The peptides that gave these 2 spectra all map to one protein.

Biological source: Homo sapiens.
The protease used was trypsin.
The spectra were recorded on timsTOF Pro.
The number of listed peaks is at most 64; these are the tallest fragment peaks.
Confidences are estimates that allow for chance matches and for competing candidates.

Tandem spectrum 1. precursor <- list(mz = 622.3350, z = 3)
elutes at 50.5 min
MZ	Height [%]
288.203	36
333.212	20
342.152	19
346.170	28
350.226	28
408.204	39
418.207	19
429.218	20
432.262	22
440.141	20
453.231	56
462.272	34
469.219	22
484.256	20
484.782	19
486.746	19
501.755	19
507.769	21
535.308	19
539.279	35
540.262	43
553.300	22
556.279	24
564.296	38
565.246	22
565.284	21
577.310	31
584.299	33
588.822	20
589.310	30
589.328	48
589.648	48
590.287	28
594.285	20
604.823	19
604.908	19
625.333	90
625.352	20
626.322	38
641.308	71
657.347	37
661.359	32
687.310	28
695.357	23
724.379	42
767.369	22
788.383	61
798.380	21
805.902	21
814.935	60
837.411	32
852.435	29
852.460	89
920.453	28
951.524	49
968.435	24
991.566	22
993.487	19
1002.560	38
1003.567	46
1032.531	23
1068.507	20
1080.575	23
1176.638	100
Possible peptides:
1. VHIAMHPQVNIYSVTR: 99%
Fragment assignments:
  350.226 b3
  453.231 int. HIAM
  462.272 y4
  564.296 b10^2
  588.822 y10^2
  589.310 y15^3
  589.648 y15^3 isotope
  625.333 y5
  657.347 y11^2
  814.935 y14^2
  837.411 b15-NH3^2
  852.460 y7
  951.524 y8
  1176.638 y10

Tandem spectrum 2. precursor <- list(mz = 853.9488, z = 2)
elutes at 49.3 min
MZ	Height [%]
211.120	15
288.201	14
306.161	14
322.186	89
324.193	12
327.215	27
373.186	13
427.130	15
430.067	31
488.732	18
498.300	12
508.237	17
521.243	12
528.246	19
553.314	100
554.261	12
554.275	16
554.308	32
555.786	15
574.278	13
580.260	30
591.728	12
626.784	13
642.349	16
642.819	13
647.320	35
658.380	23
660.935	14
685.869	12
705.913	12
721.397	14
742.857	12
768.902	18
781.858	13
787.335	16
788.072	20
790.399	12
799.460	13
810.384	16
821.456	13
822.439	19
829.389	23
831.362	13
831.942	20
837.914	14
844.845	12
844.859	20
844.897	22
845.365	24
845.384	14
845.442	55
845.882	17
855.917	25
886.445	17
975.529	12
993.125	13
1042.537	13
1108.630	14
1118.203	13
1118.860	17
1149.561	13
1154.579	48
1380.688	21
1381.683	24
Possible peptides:
1. VARPEPATGYTLEFR: 99%
Fragment assignments:
  322.186 y2
  327.215 b3
  553.314 b5
  721.397 b7
  768.902 y13^2
  822.439 b8
  845.442 precursor-NH3^2
  1042.537 b10
  1154.579 y10
  1380.688 y12
  1381.683 y12 isotope

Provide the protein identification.
Fascin (FSCN1, Q16658).

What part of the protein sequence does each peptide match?
VHIAMHPQVNIYSVTR (134-149), VARPEPATGYTLEFR (203-217).

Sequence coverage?
6%, that is 31 of 493 residues.